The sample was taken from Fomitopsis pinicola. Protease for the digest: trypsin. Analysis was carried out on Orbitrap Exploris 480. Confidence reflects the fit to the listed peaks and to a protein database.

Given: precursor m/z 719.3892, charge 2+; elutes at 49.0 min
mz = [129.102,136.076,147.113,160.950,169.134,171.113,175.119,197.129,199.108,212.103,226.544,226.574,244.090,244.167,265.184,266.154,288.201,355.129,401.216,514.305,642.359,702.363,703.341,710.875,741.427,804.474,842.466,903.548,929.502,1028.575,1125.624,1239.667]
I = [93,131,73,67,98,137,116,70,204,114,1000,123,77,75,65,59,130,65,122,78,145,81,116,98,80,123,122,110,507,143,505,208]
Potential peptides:
#1 TPNPVSTVQLPER, very high, 99%
Modifications: none
Formula: C62H104N18O21
Mass error: +1.0 ppm
Intensity explained: 54%
Stretches of unproven order: T1-P2, P11-E12
Interpreted peaks:
175.119 y1
401.216 y3
514.305 y4
642.359 y5
741.427 y6
842.466 y7
929.502 y8
1028.575 y9
1125.624 y10
1239.667 y11
199.108 b2
171.113 a2
710.875 precursor-NH3^2
169.134 internal-PV-CO
197.129 internal-PV
212.103 internal-PN